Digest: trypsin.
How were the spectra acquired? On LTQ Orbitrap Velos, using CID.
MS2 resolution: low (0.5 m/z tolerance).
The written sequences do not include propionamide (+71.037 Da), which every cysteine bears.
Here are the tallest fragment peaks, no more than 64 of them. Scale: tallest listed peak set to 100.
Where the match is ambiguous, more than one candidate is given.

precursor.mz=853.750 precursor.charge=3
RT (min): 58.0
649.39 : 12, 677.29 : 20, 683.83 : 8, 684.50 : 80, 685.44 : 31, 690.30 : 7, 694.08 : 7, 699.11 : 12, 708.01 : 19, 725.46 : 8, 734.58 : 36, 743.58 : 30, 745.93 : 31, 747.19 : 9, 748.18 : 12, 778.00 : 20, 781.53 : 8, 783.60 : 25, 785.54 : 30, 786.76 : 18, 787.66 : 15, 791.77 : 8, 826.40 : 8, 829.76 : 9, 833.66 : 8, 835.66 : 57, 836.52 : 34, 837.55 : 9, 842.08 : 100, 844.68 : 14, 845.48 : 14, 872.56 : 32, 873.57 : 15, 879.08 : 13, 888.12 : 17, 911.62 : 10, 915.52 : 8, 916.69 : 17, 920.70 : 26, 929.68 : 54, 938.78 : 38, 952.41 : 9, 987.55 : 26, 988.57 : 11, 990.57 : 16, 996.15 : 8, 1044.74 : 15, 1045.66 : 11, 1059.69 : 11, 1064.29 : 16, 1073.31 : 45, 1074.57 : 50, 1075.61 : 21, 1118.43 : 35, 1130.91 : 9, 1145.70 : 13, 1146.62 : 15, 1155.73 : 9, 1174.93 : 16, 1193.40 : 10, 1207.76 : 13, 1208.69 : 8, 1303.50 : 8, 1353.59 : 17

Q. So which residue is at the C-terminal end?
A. R, arginine.

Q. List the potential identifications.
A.
  VSLDPLRSGDDTGTASDSTPIDALR (90%)

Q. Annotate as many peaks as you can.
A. {"y6": 684.50, "y6 isotope": 685.44, "y14-18^2+": 694.08, "b14^2+": 708.01, "b15-18^2+": 734.58, "b15^2+": 743.58, "b7": 781.53, "y7": 785.54, "b17-18^2+": 835.66, "b17^2+": 844.68, "y8": 872.56, "y8 isotope": 873.57, "b18-18^2+": 879.08, "b18^2+": 888.12, "b19-18^2+": 929.68, "b19^2+": 938.78, "y9": 987.55, "y9 isotope": 988.57, "y21^2+": 1073.31, "y10": 1074.57, "y10 isotope": 1075.61, "y22^2+": 1130.91, "y11": 1145.70, "b11": 1155.73, "b24^2+": 1193.40}

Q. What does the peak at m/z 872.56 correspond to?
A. The identity of the m/z 872.56 peak is y8: the last 8 residues (STPIDALR), charge 1+.

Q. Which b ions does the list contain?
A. b7, b11, b14, b15, b17, b18, b19 and b24.

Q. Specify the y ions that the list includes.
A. y6, y7, y8, y9, y10, y11, y21 and y22.

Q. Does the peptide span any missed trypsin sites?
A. missed=1; after R7.